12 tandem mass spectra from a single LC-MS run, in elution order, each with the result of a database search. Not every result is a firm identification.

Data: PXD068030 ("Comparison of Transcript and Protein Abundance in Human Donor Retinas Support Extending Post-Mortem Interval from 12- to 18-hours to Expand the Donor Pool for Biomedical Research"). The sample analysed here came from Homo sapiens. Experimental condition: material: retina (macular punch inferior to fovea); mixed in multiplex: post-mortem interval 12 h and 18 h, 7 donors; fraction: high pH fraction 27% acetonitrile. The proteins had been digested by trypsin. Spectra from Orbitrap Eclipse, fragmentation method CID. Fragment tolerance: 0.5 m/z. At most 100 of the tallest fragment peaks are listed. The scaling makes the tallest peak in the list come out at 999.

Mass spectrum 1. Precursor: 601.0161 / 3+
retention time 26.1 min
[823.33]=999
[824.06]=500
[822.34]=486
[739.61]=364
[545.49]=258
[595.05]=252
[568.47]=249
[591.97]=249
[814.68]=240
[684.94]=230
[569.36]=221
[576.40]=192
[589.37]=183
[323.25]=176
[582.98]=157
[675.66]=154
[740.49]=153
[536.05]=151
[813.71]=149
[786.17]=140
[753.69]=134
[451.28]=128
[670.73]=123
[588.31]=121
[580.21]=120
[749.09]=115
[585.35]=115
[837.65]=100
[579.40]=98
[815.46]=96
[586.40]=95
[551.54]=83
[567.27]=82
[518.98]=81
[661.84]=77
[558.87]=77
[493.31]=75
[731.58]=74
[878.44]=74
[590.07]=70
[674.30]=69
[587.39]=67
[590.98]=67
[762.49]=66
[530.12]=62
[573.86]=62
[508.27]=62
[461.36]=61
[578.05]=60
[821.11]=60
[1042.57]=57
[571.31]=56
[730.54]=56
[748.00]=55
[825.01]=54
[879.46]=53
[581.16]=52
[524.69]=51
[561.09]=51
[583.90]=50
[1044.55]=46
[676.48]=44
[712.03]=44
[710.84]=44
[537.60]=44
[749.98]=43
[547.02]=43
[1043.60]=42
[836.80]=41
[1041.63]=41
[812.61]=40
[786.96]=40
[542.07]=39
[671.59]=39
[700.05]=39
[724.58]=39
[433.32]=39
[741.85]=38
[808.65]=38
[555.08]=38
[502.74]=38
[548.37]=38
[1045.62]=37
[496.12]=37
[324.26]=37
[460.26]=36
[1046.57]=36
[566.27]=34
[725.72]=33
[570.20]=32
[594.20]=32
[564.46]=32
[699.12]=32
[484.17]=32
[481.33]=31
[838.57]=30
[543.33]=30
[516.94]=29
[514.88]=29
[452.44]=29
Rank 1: unidentified

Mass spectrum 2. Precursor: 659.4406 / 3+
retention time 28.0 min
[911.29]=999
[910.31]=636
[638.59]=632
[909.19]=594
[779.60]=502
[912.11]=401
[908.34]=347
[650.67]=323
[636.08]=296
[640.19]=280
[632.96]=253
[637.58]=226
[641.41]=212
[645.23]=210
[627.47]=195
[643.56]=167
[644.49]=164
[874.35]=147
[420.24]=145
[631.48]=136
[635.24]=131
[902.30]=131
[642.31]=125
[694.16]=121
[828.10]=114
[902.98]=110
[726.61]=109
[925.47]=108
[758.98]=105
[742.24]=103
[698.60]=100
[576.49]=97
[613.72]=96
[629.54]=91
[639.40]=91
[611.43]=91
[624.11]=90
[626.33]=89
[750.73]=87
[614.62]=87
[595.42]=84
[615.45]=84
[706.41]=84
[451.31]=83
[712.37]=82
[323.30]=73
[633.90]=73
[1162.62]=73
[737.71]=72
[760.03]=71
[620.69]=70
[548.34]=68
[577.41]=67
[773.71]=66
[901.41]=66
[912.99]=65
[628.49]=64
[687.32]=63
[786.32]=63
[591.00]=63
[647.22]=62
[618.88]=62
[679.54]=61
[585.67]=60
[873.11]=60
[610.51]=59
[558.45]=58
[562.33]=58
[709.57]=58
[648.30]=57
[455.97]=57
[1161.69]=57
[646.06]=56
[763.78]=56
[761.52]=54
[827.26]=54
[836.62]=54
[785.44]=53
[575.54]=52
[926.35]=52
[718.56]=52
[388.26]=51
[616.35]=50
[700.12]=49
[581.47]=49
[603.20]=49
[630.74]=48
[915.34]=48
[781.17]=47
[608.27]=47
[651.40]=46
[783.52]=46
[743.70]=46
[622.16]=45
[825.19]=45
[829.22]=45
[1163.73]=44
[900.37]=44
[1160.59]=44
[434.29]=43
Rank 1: unassigned

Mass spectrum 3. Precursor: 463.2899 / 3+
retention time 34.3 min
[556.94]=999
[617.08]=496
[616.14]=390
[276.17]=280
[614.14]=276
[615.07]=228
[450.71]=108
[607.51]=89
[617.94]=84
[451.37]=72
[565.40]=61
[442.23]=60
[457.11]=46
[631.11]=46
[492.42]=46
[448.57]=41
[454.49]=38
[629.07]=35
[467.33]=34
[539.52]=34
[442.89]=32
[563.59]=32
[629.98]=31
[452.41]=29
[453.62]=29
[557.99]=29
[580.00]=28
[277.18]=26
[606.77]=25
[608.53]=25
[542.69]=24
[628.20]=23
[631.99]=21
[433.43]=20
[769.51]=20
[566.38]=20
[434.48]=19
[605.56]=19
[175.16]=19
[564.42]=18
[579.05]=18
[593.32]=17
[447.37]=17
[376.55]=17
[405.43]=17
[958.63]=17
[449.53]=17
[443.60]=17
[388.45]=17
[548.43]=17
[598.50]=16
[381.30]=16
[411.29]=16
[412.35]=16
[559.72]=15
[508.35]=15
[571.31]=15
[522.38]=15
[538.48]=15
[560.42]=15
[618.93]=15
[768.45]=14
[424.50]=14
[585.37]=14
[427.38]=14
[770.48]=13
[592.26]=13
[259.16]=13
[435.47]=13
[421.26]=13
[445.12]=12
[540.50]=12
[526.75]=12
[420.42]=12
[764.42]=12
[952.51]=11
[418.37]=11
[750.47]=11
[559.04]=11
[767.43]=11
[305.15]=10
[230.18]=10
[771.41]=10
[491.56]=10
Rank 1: no peptide assigned

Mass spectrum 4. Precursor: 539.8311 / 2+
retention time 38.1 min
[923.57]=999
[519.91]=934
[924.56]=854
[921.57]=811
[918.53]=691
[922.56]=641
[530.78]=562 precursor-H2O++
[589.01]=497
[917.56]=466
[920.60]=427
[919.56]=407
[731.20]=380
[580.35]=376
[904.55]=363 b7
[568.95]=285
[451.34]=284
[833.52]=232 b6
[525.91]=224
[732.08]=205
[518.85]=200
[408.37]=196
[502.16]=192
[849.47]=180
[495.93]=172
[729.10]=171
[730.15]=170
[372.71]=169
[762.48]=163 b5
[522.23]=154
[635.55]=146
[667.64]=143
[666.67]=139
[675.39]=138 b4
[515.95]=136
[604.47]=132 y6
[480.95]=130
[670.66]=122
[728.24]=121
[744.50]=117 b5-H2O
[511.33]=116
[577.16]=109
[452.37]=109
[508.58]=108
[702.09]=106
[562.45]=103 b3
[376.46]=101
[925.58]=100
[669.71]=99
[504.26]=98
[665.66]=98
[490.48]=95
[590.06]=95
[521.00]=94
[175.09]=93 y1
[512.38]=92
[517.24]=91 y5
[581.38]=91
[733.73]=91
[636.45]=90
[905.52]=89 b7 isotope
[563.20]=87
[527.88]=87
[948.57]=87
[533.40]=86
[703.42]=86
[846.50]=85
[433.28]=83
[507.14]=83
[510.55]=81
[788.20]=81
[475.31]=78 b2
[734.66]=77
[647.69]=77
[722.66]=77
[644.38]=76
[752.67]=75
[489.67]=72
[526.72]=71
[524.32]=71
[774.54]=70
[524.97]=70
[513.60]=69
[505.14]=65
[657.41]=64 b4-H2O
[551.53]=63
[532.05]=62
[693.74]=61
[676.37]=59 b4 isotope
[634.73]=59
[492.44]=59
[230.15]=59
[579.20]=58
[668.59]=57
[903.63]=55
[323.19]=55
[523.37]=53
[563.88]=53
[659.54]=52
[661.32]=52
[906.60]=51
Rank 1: [+304.2071]-GLSLSAAR 0.70

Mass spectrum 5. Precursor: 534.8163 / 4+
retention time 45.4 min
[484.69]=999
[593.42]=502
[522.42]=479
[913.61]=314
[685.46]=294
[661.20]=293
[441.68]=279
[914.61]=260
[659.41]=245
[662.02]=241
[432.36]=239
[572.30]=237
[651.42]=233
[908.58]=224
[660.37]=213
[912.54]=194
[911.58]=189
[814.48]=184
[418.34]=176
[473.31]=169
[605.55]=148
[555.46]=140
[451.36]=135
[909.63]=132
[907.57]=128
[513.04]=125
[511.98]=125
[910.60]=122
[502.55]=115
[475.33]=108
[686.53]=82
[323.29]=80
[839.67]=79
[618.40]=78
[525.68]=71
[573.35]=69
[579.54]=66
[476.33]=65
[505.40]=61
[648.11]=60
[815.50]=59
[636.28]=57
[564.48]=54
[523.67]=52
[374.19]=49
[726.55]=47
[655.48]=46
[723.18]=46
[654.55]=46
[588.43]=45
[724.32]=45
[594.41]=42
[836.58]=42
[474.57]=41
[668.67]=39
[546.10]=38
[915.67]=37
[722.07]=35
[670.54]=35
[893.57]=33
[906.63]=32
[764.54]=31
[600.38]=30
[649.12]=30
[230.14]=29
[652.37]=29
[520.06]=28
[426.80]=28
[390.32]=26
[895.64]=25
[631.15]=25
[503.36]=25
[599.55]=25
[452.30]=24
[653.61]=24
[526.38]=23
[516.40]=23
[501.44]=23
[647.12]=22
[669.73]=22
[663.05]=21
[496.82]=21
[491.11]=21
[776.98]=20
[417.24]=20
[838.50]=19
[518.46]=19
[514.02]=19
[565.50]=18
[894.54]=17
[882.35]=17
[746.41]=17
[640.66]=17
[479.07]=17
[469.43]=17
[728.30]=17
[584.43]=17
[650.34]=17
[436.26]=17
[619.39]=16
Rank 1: none found

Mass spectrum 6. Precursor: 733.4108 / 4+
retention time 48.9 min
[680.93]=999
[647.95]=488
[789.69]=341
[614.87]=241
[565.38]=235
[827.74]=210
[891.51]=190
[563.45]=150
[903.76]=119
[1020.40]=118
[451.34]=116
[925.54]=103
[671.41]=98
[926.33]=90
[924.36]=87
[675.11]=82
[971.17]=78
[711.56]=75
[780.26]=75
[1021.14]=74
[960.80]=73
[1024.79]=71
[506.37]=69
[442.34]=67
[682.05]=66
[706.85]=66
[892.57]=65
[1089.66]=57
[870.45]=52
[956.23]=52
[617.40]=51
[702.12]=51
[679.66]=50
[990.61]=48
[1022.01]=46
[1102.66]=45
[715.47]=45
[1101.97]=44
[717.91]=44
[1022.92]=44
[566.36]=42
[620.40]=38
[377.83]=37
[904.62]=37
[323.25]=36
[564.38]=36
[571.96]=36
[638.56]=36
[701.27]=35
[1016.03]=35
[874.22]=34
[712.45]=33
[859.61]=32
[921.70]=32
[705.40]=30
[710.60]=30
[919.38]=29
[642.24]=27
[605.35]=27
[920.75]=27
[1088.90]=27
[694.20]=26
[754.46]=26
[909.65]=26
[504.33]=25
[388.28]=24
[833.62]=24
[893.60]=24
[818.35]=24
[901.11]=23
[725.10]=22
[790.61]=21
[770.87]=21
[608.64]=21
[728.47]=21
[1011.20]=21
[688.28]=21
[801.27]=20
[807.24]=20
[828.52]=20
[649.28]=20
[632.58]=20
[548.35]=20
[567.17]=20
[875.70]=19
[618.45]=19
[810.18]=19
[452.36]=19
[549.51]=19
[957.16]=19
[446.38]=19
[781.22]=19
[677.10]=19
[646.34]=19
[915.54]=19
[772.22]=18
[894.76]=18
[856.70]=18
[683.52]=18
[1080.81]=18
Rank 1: none found

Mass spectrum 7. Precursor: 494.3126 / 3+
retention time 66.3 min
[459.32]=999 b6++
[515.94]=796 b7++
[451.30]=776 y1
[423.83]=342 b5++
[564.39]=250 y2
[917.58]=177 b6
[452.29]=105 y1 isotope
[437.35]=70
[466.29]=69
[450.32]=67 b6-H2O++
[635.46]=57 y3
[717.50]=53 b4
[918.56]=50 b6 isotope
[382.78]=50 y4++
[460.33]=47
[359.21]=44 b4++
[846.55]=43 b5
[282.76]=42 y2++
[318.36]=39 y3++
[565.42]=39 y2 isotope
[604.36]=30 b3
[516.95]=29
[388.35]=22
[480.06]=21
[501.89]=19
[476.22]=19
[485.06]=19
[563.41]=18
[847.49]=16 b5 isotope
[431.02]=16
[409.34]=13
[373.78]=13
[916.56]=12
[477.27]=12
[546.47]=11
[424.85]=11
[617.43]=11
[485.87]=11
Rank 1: [+304.2071]-GELLEAIK[+304.2071] 0.80; alternatively [+304.2071]-LADLEALK[+304.2071] 0.05
The evidence is split between these peptides.

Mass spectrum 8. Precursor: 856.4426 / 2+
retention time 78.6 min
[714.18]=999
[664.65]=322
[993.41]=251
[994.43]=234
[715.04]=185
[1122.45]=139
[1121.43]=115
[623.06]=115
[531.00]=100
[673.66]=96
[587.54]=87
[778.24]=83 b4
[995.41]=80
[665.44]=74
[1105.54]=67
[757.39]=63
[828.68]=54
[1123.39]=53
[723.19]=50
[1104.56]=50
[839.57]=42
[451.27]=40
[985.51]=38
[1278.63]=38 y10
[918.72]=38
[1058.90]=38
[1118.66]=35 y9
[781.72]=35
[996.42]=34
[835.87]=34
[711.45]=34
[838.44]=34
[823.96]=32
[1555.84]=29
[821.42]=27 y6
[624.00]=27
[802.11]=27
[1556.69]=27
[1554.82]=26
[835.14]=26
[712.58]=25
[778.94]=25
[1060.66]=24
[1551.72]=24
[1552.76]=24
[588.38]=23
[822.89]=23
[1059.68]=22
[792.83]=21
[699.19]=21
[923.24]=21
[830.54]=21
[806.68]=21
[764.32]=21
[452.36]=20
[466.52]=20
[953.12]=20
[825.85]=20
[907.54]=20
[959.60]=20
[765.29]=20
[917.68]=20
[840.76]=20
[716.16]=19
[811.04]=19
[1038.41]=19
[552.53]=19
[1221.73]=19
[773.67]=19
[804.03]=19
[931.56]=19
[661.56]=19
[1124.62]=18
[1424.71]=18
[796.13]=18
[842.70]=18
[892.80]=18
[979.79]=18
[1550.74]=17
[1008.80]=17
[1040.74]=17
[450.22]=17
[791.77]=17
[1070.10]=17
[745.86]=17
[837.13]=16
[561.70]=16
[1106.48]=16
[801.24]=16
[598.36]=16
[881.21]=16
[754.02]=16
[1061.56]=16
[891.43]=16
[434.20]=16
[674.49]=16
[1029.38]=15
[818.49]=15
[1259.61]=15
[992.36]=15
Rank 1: [+304.2071]-EC[+57.0215]PSIFAWEIR 0.35

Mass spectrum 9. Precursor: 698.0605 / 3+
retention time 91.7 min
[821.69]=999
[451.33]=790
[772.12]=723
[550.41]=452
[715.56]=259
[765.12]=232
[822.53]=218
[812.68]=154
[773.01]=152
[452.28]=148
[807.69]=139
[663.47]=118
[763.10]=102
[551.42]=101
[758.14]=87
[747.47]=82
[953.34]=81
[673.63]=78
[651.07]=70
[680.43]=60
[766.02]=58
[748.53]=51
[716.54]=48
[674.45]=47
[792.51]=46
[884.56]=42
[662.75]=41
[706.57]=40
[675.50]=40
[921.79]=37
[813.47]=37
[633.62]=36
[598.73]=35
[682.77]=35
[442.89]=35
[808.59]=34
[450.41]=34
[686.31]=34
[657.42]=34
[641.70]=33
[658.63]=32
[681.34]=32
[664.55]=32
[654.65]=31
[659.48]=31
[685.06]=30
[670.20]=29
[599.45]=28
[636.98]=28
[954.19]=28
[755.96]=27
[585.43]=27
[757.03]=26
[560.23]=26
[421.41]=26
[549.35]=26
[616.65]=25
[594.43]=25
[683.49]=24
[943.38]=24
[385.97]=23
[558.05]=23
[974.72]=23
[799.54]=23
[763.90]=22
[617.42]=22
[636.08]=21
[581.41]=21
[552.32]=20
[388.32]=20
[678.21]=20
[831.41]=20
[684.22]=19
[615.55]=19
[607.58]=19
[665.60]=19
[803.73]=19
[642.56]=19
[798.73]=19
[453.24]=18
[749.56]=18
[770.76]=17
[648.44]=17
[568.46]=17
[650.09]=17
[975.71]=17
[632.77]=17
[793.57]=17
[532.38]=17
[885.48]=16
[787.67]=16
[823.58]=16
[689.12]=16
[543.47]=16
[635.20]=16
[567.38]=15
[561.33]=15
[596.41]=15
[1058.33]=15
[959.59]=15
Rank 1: none found

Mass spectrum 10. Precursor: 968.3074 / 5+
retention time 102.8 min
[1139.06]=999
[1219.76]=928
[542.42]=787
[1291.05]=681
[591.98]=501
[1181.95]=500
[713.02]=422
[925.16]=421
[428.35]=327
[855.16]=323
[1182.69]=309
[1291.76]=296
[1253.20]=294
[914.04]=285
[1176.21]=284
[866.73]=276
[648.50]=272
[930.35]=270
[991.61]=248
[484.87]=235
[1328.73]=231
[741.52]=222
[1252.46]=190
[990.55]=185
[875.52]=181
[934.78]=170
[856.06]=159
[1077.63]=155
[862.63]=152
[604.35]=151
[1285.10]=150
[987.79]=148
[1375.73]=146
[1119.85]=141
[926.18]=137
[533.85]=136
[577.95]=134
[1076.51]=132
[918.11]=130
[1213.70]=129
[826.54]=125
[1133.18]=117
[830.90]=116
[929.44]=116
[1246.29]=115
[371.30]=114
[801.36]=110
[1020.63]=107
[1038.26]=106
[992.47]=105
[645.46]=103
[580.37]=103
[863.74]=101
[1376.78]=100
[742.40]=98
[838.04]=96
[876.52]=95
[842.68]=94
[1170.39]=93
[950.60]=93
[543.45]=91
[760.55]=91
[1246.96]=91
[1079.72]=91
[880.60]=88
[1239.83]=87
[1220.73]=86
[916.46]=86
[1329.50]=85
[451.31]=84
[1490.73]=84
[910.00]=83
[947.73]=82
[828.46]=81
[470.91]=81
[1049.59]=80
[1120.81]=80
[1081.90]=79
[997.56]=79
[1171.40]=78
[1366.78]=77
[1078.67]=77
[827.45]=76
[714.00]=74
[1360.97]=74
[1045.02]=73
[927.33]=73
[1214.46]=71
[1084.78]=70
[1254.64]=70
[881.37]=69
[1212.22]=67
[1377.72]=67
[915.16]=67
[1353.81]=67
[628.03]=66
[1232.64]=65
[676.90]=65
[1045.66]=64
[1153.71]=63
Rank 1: no peptide assigned

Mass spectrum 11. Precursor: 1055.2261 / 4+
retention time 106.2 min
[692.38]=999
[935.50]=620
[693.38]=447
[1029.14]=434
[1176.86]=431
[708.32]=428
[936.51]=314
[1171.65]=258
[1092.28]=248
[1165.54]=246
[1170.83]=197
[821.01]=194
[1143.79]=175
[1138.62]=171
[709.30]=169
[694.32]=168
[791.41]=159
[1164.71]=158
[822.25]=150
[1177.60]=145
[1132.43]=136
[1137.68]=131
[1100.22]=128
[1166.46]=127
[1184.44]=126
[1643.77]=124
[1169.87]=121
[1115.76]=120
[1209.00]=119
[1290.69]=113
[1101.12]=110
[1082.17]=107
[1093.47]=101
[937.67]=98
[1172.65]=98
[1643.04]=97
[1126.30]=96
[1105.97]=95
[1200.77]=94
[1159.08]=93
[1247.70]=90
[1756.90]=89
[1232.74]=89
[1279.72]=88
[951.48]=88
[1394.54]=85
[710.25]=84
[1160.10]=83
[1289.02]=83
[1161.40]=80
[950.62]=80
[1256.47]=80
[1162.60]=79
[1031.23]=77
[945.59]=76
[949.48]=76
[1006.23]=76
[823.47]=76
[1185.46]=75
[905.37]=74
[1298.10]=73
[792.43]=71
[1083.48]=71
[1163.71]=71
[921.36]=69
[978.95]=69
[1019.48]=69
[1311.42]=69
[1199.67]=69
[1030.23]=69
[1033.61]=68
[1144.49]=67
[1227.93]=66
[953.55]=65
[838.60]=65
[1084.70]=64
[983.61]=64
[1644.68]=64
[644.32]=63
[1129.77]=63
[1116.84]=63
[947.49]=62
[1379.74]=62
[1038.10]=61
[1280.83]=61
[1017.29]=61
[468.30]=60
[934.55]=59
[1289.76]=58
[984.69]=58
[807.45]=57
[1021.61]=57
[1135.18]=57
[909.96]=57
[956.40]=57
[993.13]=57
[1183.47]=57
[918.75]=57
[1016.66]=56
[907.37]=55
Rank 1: unassigned

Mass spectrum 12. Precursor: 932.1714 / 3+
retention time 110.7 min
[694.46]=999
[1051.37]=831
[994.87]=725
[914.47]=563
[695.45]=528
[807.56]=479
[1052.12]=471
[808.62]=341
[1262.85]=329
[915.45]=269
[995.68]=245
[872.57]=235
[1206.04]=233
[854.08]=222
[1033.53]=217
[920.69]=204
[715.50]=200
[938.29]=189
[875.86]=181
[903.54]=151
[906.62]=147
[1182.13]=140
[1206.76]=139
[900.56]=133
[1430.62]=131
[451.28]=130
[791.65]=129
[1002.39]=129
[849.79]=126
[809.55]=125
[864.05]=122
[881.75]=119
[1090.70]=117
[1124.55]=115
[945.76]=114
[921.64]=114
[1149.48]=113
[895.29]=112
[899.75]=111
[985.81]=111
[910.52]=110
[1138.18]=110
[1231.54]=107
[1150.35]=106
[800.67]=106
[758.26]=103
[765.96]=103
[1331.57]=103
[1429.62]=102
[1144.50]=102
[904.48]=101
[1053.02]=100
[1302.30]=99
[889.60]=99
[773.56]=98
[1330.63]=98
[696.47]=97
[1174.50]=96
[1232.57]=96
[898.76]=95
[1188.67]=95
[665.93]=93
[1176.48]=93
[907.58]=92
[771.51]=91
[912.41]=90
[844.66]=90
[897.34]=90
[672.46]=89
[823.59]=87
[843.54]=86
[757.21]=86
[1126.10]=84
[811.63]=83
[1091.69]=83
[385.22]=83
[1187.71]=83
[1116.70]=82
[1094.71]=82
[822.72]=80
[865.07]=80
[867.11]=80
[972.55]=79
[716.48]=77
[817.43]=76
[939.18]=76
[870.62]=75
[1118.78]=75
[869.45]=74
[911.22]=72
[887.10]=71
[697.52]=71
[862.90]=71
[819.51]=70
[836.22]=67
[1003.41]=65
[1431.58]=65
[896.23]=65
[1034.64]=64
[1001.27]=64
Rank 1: not identified